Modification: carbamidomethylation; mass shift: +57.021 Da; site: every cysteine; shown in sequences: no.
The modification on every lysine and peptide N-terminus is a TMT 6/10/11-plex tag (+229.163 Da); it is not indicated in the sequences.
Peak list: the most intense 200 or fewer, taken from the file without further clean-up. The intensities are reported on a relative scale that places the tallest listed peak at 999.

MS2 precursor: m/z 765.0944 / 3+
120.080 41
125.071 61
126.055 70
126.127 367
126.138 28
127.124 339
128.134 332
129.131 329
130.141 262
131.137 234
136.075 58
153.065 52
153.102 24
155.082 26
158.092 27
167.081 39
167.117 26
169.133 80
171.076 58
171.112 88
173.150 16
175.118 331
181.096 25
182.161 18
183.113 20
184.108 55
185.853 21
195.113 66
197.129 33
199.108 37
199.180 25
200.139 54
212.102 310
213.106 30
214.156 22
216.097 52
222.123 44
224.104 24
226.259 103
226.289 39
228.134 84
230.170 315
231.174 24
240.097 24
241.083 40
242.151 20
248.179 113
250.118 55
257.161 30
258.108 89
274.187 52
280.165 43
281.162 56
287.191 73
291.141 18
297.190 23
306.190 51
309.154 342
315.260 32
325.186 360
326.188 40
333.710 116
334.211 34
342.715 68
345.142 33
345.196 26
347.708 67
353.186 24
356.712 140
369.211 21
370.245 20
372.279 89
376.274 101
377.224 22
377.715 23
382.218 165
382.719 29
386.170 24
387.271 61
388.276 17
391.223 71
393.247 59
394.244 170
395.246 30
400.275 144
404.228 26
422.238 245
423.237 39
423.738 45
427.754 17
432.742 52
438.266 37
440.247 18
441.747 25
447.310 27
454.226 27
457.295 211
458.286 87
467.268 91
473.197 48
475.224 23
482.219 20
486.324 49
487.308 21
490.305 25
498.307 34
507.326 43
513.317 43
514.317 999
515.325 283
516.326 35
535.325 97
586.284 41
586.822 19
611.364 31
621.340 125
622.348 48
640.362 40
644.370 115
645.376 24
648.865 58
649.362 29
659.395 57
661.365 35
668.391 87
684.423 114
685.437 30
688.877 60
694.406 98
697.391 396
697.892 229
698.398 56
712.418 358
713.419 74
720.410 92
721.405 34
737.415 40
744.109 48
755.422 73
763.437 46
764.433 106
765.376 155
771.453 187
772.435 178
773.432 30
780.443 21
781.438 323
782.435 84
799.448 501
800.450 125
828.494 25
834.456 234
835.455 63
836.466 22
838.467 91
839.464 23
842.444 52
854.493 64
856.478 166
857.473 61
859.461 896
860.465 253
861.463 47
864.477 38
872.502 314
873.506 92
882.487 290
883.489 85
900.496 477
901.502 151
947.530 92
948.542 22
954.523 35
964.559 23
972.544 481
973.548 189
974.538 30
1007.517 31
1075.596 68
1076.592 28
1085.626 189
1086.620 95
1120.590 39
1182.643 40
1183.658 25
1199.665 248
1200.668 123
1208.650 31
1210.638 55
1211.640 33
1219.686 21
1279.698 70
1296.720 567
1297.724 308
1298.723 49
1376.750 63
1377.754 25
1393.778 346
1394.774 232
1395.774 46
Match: GLGGPTSTPPNLISQEQLVR
Certainty: 0.99
PTMs: only the fixed ones
Precursor error: -1.2 ppm
Intensity explained: 74%
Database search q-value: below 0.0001
Measured neutral mass: 2292.261 Da
Order not fixed by the main ion series: E16-Q17
Interpreted peaks: y1 = 175.12; y2 = 274.19; y3 = 387.27; y5 = 644.37; y6 = 772.44; y7 = 859.46; y8 = 972.54; y9 = 1085.63; y10 = 1199.67; y11 = 1296.72; y11²⁺ = 648.87; y12 = 1393.78; y12²⁺ = 697.39; b1 = 287.19; b2 = 400.28; b3 = 457.30; b4 = 514.32; b5 = 611.36; b6 = 712.42; b7 = 799.45; b8 = 900.50; b11 = 1208.65; y1-NH3 = 158.09; y2-NH3 = 257.16; y3-NH3 = 370.25; y4-NH3 = 498.31; y6-H2O²⁺ = 377.72; y10-NH3 = 1182.64; y11-NH3 = 1279.70; y12-NH3 = 1376.75; y12-NH3²⁺ = 688.88; b6-H2O = 694.41; b7-H2O = 781.44; b8-H2O = 882.49; a2 = 372.28; a4 = 486.32; a6 = 684.42; a7 = 771.45; a8 = 872.50; internal GP = 155.08; internal PP-CO = 167.12; internal LG = 171.11; internal PT-H2O = 181.10; internal PN-CO = 184.11; internal PP = 195.11; internal PT = 199.11; internal NL-CO = 200.14; internal PN = 212.10; internal QL-CO = 214.16; internal SQ = 216.10; internal NL = 228.13; internal QE-H2O = 240.10; internal QL = 242.15; internal QE = 258.11; internal PPN = 309.15; internal PNL = 325.19; internal SQE = 345.14; internal PPNL = 422.24; internal SQEQ = 473.20; internal PPNLI = 535.33; tag ion = 230.17; reporter ion = 126.13; reporter ion = 127.12; reporter ion = 128.13; reporter ion = 129.13; reporter ion = 130.14; reporter ion = 131.14; internal PN 13C = 213.11; tag ion 13C = 231.17; internal PNL 13C = 326.19; y3 13C = 388.28; internal PPNL 13C = 423.24; b4 13C = 515.33; b4 13C2 = 516.33; y5 13C = 645.38; y11²⁺ 13C = 649.36; y12²⁺ 13C = 697.89; y12²⁺ 13C2 = 698.40; b6 13C = 713.42; y6 13C = 773.43; b7-H2O 13C = 782.44; b7 13C = 800.45; y7 13C = 860.47; y7 13C2 = 861.46; a8 13C = 873.51; b8-H2O 13C = 883.49; b8 13C = 901.50; y8 13C = 973.55; y9 13C = 1086.62; y10 13C = 1200.67; y11 13C = 1297.72; y11 13C2 = 1298.72; y12-NH3 13C = 1377.75; y12 13C = 1394.77; y12 13C2 = 1395.77

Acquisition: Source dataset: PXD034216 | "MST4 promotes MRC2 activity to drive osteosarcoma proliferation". Species sampled: Homo sapiens. Experimental condition: strain: SaOS-2; material: osteosarcoma cells; tmt mix: MST4 overexpression and empty vector control, three replicates each. enzyme=trypsin. The fragmentation method was HCD, and the measurements were made on Orbitrap Fusion.